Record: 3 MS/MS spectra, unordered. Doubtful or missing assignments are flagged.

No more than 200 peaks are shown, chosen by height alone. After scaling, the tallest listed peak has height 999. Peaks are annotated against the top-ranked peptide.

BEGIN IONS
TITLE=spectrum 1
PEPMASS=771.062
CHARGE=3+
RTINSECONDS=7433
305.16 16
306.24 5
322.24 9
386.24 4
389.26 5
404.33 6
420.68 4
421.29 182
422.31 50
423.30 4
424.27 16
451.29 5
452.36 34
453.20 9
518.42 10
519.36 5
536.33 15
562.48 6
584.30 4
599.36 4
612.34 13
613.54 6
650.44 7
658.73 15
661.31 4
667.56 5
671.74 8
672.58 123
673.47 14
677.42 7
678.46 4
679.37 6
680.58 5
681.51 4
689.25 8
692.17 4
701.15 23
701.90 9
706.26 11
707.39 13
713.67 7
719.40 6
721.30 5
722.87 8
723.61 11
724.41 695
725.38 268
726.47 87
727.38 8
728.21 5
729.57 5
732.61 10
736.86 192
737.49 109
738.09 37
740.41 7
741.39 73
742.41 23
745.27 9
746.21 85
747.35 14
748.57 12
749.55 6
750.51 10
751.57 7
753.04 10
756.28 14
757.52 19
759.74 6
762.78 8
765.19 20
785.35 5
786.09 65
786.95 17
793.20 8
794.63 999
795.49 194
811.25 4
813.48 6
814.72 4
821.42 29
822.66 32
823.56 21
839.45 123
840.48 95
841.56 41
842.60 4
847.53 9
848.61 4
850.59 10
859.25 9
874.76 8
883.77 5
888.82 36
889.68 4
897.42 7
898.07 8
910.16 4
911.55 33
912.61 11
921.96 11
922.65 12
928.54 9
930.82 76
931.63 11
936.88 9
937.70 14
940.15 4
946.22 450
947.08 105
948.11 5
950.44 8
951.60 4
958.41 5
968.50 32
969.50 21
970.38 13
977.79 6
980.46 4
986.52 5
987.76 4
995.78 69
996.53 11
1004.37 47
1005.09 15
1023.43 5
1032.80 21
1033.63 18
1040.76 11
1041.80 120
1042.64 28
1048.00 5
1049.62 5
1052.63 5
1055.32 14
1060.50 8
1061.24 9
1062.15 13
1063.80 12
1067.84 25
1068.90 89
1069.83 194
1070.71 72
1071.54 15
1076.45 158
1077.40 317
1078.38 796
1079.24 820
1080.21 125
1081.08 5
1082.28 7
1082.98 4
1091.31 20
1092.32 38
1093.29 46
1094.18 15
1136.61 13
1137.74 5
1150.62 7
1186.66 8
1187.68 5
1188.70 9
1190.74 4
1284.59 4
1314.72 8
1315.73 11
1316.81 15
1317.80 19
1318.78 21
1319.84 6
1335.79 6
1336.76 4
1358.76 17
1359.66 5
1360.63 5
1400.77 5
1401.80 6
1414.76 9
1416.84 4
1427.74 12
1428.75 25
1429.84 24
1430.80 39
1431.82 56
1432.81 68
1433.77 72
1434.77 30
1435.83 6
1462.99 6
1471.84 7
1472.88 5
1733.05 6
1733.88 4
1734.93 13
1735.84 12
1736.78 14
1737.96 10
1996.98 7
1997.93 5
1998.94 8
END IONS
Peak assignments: 421.29 (y3), 724.41 (y6), 839.45 (y7), 968.50 (y8), 701.15 (y9++), 930.82 (y13++), 452.36 (b1), 741.39 (b3), 911.55 (b5), 672.58 (b6++), 794.63 (b8++), 946.22 (b11++), 995.78 (b12++), 1068.90 (b13++), 821.42 (y7-H2O), 736.86 (b7++ or y10++), 422.31 (y3 iso1), 453.20 (b1 iso1), 725.38 (y6 iso1), 742.41 (b3 iso1), 912.61 (b5 iso1), 969.50 (y8 iso1)
Top candidate: [TMTpro]-FC[Carbamidomethyl]EVAK[TMTpro]EN[Deamidated]GMDVFR
Confidence: 0.99
Neutral mass: 2310.164 Da

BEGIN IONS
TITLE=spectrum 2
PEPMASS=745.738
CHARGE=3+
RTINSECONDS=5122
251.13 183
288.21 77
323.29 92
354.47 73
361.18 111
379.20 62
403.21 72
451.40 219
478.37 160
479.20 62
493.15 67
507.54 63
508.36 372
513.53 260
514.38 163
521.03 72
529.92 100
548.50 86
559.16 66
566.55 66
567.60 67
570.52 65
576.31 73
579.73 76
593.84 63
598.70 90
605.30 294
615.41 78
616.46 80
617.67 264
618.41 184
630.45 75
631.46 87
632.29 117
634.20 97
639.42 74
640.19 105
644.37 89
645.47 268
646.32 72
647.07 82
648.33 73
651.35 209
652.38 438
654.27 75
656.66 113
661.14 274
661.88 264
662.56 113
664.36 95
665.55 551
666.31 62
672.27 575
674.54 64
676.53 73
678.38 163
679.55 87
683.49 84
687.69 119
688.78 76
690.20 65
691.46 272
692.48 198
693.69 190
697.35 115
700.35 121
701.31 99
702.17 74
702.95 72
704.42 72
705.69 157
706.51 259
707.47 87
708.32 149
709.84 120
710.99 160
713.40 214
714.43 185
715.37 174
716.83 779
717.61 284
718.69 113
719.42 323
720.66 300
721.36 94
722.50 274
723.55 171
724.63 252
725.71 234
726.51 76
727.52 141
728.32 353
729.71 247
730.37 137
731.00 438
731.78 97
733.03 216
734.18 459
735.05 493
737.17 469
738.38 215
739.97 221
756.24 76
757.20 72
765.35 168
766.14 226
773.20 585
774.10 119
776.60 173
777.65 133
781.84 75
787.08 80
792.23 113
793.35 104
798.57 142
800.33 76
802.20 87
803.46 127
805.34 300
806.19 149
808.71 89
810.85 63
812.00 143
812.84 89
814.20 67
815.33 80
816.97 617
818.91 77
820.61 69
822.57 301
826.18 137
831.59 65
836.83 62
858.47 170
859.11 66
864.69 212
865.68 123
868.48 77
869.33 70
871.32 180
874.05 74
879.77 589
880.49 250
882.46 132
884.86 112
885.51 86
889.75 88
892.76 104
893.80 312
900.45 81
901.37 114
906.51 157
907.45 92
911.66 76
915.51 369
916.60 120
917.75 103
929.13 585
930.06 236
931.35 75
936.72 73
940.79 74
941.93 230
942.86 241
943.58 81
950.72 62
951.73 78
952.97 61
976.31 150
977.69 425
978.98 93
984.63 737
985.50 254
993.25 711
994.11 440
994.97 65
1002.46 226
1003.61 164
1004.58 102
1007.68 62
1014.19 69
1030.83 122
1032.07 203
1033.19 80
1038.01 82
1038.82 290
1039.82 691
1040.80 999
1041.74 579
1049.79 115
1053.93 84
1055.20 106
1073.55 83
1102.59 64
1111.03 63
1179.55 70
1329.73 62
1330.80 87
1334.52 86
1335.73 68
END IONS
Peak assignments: 451.40 (y1), 508.36 (y2), 645.47 (y3), 1329.73 (y9), 665.55 (y9++), 722.50 (y10++), 773.20 (y11++), 822.57 (y12++), 879.77 (y13++), 929.13 (y14++), 993.25 (y15++), 1049.79 (y16++), 251.13 (b2), 379.20 (b3), 478.37 (b4), 691.46 (b6), 906.51 (b8), 1102.59 (b10), 864.69 (b15++), 479.20 (b4 iso1), 646.32 (y3 iso1), 907.45 (b8 iso1)
Top candidate: HLQVNVTNPVQC[Carbamidomethyl]SLHGK[TMTpro]
Confidence: 0.99
Neutral mass: 2234.192 Da

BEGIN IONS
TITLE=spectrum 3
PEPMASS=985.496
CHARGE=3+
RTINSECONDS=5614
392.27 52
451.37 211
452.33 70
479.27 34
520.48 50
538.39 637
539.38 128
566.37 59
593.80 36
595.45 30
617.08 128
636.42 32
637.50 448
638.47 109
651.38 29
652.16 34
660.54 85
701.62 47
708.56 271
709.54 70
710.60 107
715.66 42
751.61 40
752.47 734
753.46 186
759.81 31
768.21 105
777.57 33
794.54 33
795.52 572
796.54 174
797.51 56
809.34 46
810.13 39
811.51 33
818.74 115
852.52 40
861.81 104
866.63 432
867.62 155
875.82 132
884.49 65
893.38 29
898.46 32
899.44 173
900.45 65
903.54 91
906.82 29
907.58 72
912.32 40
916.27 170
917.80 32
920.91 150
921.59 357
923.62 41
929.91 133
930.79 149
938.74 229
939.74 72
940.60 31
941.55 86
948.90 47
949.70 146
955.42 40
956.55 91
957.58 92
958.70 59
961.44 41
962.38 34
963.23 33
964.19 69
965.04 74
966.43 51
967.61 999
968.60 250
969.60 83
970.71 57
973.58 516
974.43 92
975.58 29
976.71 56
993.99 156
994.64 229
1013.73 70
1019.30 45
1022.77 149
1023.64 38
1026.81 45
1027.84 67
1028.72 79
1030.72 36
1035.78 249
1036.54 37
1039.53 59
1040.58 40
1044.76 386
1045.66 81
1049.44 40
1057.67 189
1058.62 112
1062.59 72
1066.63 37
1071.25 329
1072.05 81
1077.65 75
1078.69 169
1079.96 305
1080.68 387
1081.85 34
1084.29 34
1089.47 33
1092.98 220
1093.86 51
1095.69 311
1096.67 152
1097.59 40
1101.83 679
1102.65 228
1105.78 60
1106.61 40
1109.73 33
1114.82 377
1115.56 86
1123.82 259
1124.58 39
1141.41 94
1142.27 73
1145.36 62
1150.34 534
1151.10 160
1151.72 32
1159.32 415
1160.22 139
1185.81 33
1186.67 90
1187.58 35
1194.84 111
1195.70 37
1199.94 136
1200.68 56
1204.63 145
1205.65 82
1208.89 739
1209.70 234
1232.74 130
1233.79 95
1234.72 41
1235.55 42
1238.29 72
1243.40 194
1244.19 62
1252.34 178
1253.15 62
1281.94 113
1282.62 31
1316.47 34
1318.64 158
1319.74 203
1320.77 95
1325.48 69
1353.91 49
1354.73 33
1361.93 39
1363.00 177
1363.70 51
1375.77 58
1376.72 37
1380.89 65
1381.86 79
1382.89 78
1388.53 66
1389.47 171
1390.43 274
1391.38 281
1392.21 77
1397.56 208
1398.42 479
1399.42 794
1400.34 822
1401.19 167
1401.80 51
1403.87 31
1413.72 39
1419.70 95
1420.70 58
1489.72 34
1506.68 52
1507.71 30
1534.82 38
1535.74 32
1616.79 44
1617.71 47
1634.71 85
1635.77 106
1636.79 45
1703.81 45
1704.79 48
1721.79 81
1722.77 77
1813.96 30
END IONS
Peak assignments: 451.37 (y1), 538.39 (y2), 637.50 (y3), 708.56 (y4), 795.52 (y5), 866.63 (y6), 967.61 (y7), 1095.69 (y8), 1232.74 (y9), 617.08 (y9++), 1319.74 (y10), 949.70 (y15++), 1101.83 (y18++), 392.27 (b1), 479.27 (b2), 566.37 (b3), 752.47 (b5), 899.44 (b6), 956.55 (b7), 1057.67 (b8), 1204.63 (b9), 1318.64 (b10), 1419.70 (b11), 710.60 (b11++), 1506.68 (b12), 1635.77 (b13), 930.79 (b15++), 994.64 (b16++), 1044.76 (b17++), 1080.68 (b18++), 1208.89 (b21++), 777.57 (y5-H2O), 1078.69 (y8-NH3), 1039.53 (b8-H2O), 921.59 (b15-H2O++), 1159.32 (b20++ or y19++), 452.33 (y1 iso1), 539.38 (y2 iso1), 638.47 (y3 iso1), 709.54 (y4 iso1), 753.46 (b5 iso1), 796.54 (y5 iso1), 867.62 (y6 iso1), 900.45 (b6 iso1), 968.60 (y7 iso1), 1040.58 (b8-H2O iso1), 1058.62 (b8 iso1), 1096.67 (y8 iso1), 1205.65 (b9 iso1), 1233.79 (y9 iso1), 1320.77 (y10 iso1), 1420.70 (b11 iso1), 1507.71 (b12 iso1), 1636.79 (b13 iso1)
Top candidate: [TMTpro]-SSSADFGTFNTSQ[Deamidated]SHQTASAVSK[TMTpro]
Confidence: 0.50
Lower-ranked matches: [TMTpro]-SSSADFGTFNTSQSHQTASAVSK[TMTpro] with an M+1 precursor, probability 0.35
Deamidation and a 13C precursor both add about 1 Da.
Neutral mass: 2953.466 Da

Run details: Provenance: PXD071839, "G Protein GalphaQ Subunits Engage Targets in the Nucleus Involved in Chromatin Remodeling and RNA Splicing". The sample analysed here came from Homo sapiens. Biotin labeling (500 µM, 1 h), streptavidin pulldown, on-bead trypsin digestion, TMT10plex labeling, high-pH reversed-phase fractionation into 8 fractions; nano-LC C18 on Orbitrap Fusion with multinotch SPS-MS3; Proteome Discoverer 2.4. Conditions of this sample: strain: HEK293A; material: cells; extract: streptavidin pulldown of biotinylated proteins; multiplexed conditions: Galphaq(Q209L)-TurboID, Galphaq(wild type)-TurboID, TurboID-CaaX control. Cleavage enzyme: trypsin. The peptide ions were fragmented by CID; the mass spectrometer was Orbitrap Fusion. Low-resolution MS/MS; allow 0.5 m/z on fragment masses.